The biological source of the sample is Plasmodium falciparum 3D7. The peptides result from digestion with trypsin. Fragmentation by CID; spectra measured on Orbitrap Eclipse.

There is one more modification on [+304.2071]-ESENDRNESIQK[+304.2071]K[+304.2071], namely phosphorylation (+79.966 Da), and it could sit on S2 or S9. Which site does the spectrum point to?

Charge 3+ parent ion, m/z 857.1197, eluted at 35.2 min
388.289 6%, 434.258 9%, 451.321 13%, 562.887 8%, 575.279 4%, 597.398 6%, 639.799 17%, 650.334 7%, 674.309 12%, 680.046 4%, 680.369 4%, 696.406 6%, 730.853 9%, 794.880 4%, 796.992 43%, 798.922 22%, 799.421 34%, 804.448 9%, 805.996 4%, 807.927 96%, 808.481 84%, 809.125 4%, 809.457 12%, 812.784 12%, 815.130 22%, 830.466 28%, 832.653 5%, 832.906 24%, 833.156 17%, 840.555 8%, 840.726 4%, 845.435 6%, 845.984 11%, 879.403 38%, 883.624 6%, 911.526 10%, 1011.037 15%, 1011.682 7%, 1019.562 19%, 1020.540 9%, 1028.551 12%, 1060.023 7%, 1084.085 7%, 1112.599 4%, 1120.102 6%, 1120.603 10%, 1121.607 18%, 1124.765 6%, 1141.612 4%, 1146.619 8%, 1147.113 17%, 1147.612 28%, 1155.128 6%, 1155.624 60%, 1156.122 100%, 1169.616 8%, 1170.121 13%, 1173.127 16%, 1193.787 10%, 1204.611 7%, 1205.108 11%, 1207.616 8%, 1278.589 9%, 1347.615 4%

The location is S9: [+304.2071]-ESENDRNES[+79.9663]IQK[+304.2071]K[+304.2071]. The evidence from b8++ at 639.799, y8++ at 845.984 and b5 at 879.403 fits S9 and not S2.

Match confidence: firm, 99%
Peak assignments:
mz,ion
451.321,y1
883.624,y2
1011.682,y3
1124.765,y4
562.887,y4++
845.984,y8++
434.258,b1
650.334,b3
879.403,b5
575.279,b7++
1278.589,b8
639.799,b8++
1060.023,b12++
1193.787,y5-H3PO4
597.398,y5-H3PO4++
796.992,y8-H3PO4++
911.526,y10-H3PO4++
1019.562,y12-H3PO4++
1347.615,b9-H3PO4
674.309,b9-H3PO4++
730.853,b10-H3PO4++
794.880,b11-H3PO4++
1011.037,b12-H3PO4++